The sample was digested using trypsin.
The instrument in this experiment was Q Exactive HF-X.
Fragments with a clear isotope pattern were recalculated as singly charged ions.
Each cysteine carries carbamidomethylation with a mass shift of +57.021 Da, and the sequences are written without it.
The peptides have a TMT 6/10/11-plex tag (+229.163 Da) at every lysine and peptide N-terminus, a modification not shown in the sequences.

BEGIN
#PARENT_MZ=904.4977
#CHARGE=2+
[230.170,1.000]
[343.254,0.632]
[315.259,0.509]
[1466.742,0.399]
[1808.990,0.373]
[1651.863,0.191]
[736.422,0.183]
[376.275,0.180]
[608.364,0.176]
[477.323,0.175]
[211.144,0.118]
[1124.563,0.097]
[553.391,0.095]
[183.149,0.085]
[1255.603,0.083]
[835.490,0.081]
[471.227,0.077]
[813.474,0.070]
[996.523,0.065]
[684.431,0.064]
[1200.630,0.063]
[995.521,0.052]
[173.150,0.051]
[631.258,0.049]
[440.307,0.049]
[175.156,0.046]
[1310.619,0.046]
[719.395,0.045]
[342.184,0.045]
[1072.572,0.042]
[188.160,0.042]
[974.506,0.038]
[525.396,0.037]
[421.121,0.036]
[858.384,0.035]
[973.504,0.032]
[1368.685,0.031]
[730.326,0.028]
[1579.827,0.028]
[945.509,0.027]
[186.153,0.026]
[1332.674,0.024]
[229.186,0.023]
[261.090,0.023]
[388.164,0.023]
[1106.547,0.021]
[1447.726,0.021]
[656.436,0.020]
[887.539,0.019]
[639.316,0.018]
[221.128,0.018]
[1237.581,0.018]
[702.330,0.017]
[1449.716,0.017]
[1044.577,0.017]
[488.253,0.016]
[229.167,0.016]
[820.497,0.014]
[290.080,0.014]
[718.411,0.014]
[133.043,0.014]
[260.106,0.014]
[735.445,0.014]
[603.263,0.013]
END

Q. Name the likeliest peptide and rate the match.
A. LPLMECVQMTK - 0.99

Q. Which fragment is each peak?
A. 133.043 -> imm. C(cam), 183.149 -> PL-CO internal, 211.144 -> PL internal, 230.170 -> whole tag, 260.106 -> CV internal, 261.090 -> ME internal, 290.080 -> EC internal, 315.259 -> a1, 342.184 -> PLM internal, 343.254 -> b1, 376.275 -> y1, 388.164 -> CVQ internal, 421.121 -> MEC internal, 440.307 -> b2, 471.227 -> PLME internal, 477.323 -> y2, 525.396 -> a3, 553.391 -> b3, 608.364 -> y3, 631.258 -> PLMEC internal, 656.436 -> a4, 684.431 -> b4, 718.411 -> y4-H2O, 719.395 -> y4-NH3, 730.326 -> PLMECV internal, 736.422 -> y4, 813.474 -> b5, 835.490 -> y5, 945.509 -> a6, 973.504 -> b6, 974.506 -> b6 isotope, 995.521 -> y6, 996.523 -> y6 isotope, 1044.577 -> a7, 1072.572 -> b7, 1106.547 -> y7-H2O, 1124.563 -> y7, 1200.630 -> b8, 1255.603 -> y8, 1368.685 -> y9, 1447.726 -> y10-H2O

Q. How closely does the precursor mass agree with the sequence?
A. Calculated m/z 904.4979 implies an error of -0.2 ppm.

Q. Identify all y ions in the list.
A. y1, y2, y3, y4, y5, y6, y7, y8 and y9.

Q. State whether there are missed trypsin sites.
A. No.